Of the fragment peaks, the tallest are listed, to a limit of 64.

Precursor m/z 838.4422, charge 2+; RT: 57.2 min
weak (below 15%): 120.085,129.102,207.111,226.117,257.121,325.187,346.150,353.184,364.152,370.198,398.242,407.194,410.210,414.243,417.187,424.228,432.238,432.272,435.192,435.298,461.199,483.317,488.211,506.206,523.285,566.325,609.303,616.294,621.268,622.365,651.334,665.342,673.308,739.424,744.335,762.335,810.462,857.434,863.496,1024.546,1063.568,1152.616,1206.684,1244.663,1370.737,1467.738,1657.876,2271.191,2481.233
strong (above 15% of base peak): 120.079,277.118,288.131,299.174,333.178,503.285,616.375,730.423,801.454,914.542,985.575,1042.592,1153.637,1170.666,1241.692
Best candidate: ASFEAQGALANIAVDKA
Certainty: 0.99
Modified residues: none; Calculated monoisotopic mass: 1674.8577 Da; Precursor error: +7.2 ppm; Share of listed intensity explained: 75%; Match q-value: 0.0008; Protein match: HLA class II histocompatibility antigen, DR alpha chain (HLA-DRA, P01903); Residues: 77-93; Precursor neutral mass: 1674.870 Da; Order not shown by the fragments: A1-F3, D15-A17
Fragment matches: 1042.592 y11, 1241.692 y13, 1170.666 y12, 503.285 y5, 801.454 y8, 914.542 y9, 1153.637 y12-NH3, 277.118 int(FE), 288.131 b3-H2O, 299.174 int(LAN), 985.575 y10, 333.178 y3, 120.079 imm F, 616.375 y6, 730.423 y7, 435.192 b4, 1370.737 y14, 432.238 y4, 364.152 int(SFE), 407.194 a4, 744.335 b8-H2O, 1152.616 y12-H2O, 762.335 b8, 417.187 b4-H2O, 673.308 b7-H2O, 857.434 b9-H2O, 488.211 b5-H2O, 398.242 int(NIAV), 414.243 y4-H2O

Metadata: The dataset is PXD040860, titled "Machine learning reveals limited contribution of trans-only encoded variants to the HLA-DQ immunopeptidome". The sample derives from Homo sapiens. Experimental condition: run type: fraction series; strain: IHW09043; material: HLA-homozygous B lymphoblastoid cells; medium: RPMI with 15% fetal bovine serum and sodium pyruvate; extract: HLA-DQ-bound peptides (SPVL3 antibody affinity eluate); fraction: RP-HPLC fraction 22. These are peptides measured without any protease digest. Recorded on TripleTOF 5600.